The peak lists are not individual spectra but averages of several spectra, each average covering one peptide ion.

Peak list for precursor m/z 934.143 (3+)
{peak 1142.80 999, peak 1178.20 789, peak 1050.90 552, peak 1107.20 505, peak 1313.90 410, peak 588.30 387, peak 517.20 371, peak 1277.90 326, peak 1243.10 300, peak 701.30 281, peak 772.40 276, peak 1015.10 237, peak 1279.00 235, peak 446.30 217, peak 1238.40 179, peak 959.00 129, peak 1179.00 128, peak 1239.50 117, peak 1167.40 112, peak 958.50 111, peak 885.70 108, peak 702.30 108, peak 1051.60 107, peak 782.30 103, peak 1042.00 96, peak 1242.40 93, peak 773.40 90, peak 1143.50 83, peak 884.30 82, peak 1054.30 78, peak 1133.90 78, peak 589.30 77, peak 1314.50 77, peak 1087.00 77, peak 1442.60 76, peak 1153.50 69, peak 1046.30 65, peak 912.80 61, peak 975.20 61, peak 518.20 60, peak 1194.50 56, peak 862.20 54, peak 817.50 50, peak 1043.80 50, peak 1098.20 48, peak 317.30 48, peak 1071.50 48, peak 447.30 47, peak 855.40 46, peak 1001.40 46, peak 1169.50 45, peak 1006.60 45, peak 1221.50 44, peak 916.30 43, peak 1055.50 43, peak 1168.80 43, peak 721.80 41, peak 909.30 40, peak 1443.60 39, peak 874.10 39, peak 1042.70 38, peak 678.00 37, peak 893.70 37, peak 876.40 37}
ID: SGGLVVNDIAQLAGM(ox)SEQEIALAAEAAR (99%)
Matched intensity: 76% | Source protein: Dipeptidyl carboxypeptidase (dcp, P24171) | Taxon: Escherichia coli
Marked peaks: 1142.80 b23(2+) or y11; 1178.20 b24(2+); 1050.90 b21(2+); 1107.20 b22(2+); 1313.90 b27(2+); 588.30 y6; 517.20 y5; 1277.90 b26(2+); 1243.10 b25(2+); 701.30 y7; 772.40 y8; 1015.10 b20(2+); 446.30 y4; 1238.40 b13; 1239.50 b13 iso1; 1167.40 b12; 958.50 b19(2+); 702.30 y7 iso1; 782.30 y15(2+); 1042.00 b21-18(2+) or b21-17(2+); 773.40 y8 iso1; 589.30 y6 iso1; 1442.60 b15; 518.20 y5 iso1; 817.50 y16(2+); 1098.20 b22-18(2+); 317.30 y3; 447.30 y4 iso1; 855.40 b9; 721.80 b15(2+); 1443.60 b15 iso1; 874.10 y17(2+)

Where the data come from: Derived from Escherichia coli. Acquired with CID fragmentation. Expect fragment mass errors of up to 0.5 m/z.